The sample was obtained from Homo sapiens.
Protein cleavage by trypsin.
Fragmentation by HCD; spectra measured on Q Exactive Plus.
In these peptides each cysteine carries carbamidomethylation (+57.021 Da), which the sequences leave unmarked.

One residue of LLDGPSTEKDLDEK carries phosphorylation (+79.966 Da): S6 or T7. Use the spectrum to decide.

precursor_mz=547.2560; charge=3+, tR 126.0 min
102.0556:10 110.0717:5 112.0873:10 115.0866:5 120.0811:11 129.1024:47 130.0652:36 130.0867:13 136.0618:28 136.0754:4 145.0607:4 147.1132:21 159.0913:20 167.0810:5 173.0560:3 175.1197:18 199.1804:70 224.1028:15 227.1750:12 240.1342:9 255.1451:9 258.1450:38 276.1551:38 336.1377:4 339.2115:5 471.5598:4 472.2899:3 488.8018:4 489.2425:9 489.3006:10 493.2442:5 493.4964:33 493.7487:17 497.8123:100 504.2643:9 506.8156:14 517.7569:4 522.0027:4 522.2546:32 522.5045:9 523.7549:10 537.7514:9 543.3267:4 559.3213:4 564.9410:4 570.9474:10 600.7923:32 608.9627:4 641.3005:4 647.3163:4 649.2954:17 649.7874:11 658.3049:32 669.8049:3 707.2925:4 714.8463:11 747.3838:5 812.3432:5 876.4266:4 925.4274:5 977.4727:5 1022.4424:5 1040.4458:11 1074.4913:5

A modification at S6 accounts for y8²⁺ at 489.2425 and y8 at 977.4727, whereas one at T7 does not. Position of the modification: S6. Written out: LLDGPS[+79.9663]TEKDLDEK.

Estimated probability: 99%
Explained peaks: 102.0556 = imm E; 129.1024 = y1-H2O; 130.0867 = y1-NH3; 147.1132 = y1; 199.1804 = a2; 227.1750 = b2; 258.1450 = y2-H2O; 276.1551 = y2; 489.2425 = y8²⁺; 504.2643 = y4; 523.7549 = y9-H3PO4²⁺; 600.7923 = y11-H3PO4²⁺; 649.7874 = y11²⁺; 658.3049 = y12-H3PO4²⁺; 707.2925 = y12²⁺; 714.8463 = y13-H3PO4²⁺; 747.3838 = y6; 876.4266 = y7; 977.4727 = y8